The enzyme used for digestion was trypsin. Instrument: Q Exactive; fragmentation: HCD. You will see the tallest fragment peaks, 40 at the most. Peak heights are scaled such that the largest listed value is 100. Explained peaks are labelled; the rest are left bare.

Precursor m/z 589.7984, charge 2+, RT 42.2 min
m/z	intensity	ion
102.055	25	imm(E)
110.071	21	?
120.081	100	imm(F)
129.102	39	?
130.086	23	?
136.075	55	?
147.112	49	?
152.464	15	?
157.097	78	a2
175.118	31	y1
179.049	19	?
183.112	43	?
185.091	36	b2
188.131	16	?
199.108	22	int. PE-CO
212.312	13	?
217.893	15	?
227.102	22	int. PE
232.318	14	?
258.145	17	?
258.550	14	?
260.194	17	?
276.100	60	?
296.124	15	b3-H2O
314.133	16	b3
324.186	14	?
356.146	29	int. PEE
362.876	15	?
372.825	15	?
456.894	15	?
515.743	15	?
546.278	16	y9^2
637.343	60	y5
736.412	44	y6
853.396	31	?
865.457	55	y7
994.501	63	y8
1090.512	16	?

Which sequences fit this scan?
SPEEVFMAIR (99%)

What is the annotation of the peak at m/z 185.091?
At m/z 185.091 the ion is b2, which denotes the first 2 residues (SP), charge 1+.

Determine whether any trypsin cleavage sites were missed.
No.

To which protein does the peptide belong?
Neurofibromin (NF1, P21359), residues 2355 to 2364.

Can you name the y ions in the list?
y1, y5, y6, y7, y8 and y9.